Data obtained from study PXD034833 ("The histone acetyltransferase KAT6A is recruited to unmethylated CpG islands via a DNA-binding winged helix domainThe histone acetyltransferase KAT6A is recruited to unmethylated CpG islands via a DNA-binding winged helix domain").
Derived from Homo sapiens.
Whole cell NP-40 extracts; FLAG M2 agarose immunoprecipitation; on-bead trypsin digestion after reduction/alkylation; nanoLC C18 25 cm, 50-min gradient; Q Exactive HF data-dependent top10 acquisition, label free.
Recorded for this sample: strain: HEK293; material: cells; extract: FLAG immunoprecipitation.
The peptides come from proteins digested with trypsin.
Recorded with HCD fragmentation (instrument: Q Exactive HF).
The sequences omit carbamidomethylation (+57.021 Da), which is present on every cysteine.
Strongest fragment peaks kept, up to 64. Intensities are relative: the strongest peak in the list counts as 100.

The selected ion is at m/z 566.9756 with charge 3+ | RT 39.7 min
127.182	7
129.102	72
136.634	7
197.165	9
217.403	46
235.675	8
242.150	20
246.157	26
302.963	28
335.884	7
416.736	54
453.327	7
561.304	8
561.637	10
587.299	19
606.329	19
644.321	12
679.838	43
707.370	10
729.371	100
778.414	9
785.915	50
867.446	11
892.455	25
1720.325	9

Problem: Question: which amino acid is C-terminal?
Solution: Arginine, i.e. R.

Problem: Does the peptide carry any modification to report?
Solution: No modification to report.

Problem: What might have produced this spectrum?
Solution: KIVANPEDTRSLEAR 0.99

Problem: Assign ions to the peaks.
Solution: 729.37 -> y13++ | 416.74 -> y7++ | 785.92 -> y14++ | 679.84 -> y12++ | 246.16 -> y2 | 606.33 -> b11++ | 587.30 -> y10++ | 644.32 -> y11++ | 561.64 -> parent-NH3+++ isotope | 561.30 -> parent-NH3+++